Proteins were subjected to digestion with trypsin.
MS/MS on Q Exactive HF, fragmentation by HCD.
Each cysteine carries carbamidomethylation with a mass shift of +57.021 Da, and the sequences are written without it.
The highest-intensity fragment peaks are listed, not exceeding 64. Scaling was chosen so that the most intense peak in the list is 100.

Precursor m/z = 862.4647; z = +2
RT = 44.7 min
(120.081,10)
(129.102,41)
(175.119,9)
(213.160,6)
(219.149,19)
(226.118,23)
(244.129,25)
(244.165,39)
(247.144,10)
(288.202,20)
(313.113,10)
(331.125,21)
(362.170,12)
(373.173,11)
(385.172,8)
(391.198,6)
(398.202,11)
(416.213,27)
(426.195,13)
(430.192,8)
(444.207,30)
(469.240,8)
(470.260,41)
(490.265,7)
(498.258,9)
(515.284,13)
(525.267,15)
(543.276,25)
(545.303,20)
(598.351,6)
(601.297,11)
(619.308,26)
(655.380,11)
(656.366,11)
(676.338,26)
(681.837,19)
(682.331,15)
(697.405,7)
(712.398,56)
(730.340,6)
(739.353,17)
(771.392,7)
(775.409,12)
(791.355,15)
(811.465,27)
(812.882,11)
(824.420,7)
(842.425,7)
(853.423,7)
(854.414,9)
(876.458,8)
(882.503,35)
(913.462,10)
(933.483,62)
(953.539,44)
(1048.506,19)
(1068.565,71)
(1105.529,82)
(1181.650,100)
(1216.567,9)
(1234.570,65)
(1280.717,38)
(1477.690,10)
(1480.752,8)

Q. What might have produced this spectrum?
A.
  AGSDLVLDAAVGGKPEPK | near certain

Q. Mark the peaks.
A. y12 = 1181.650 | y11 = 1068.565 | y7 = 712.398 | y10 = 953.539 | y4 = 470.260 | y1-H2O = 129.102 | y2 = 244.165 | y13 = 1280.717 | y9 = 882.503 | b5 = 444.207 | a5 = 416.213 | y8 = 811.465 | b6 = 543.276 | b4 = 331.125 | b6-H2O = 525.267 | a6 = 515.284 | b5-H2O = 426.195 | y6 = 655.380 | b7 = 656.366 | GSDL internal = 373.173 | b4-H2O = 313.113 | b10 = 913.462 | b16 = 1480.752 | b8 = 771.392 | b9 = 842.425 | y14²⁺ = 697.405 | b9-H2O = 824.420 | y5 = 598.351 | LV internal = 213.160

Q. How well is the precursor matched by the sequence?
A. The computed m/z is 862.4649; the error is therefore -0.2 ppm.

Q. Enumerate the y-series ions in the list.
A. y2, y4, y5, y6, y7, y8, y9, y10, y11, y12, y13 and y14.

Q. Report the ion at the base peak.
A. m/z: 1181.650 | Ion: y12 | Description: the last 12 residues (LDAAVGGKPEPK), charge 1+

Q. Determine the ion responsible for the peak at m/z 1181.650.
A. m/z 1181.650 = y12; the last 12 residues (LDAAVGGKPEPK), charge 1+.